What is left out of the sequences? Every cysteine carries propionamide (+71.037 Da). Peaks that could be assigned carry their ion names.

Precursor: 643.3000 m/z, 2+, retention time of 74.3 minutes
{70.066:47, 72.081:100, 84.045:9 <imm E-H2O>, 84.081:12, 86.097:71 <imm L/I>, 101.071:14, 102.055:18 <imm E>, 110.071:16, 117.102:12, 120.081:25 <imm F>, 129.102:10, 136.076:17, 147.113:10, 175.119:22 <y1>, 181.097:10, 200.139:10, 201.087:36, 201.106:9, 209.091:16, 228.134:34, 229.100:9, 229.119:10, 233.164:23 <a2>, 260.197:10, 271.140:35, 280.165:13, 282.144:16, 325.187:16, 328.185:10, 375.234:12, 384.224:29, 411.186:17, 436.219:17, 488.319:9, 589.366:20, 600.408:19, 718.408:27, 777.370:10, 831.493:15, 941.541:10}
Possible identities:
#1 LFESMLSECR [0.60]
Observed mass: 1284.585 Da
Likely interfering peptide: EPVQLETLSIR [z=2] - y3 (375.234) | y4 (488.319) | y5 (589.366) | y6 (718.408) | y7 (831.493)

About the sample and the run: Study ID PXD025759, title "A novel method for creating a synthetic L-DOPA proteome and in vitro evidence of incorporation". Source organism: Homo sapiens. Experimental condition: strain: SH-SY5Y; material: cell lysate tryptic digest (pooled, untreated cells); treatment: none (unconverted control digest); dose: none. Cleavage enzyme: trypsin. Data were collected on Q Exactive.